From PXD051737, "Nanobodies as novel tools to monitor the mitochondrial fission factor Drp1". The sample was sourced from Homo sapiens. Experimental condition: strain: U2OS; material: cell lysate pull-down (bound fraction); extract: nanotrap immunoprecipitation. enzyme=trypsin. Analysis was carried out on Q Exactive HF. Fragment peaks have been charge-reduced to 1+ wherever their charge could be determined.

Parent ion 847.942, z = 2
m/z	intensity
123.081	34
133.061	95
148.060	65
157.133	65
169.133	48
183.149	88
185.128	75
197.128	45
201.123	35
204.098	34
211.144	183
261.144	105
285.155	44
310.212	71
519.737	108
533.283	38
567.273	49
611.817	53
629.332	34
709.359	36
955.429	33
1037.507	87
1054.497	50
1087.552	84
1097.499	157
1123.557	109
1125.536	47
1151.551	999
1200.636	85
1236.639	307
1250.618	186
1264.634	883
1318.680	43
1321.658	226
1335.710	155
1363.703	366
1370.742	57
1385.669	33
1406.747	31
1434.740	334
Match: LPVTNEM(ox)VHNLVAIE (confidence 0.99)
Calculated mass: 1693.8709 Da | Cleavages seen: 8 of 14 | Protein match: Dynamin-1-like protein (DNM1L, O00429) | Location: 476-490 | Organism: Homo sapiens | Observed mass: 1693.869 Da | Termini: one end was not made by the enzyme | Stretches of unproven order: L1-P2, T4-H9
What each peak is: y1 at 148.060 | y2 at 261.144 | y12 at 1385.669 | b2 at 211.144 | b3 at 310.212 | b9 at 1037.507 | b10 at 1151.551 | b11 at 1264.634 | b12 at 1363.703 | b13 at 1434.740 | b10-CH4SO at 1087.552 | b10-H2O(2+) at 567.273 | b11-CH4SO at 1200.636 | b13-CH4SO at 1370.742 | b13-NH3(2+) at 709.359 | a2 at 183.149 | a10 at 1123.557 | a11 at 1236.639 | a12 at 1335.710 | a13 at 1406.747 | int(AI-CO) at 157.133 | int(PV-CO) at 169.133 | int(AI) at 185.128 | int(PV) at 197.128 | int(VT) at 201.123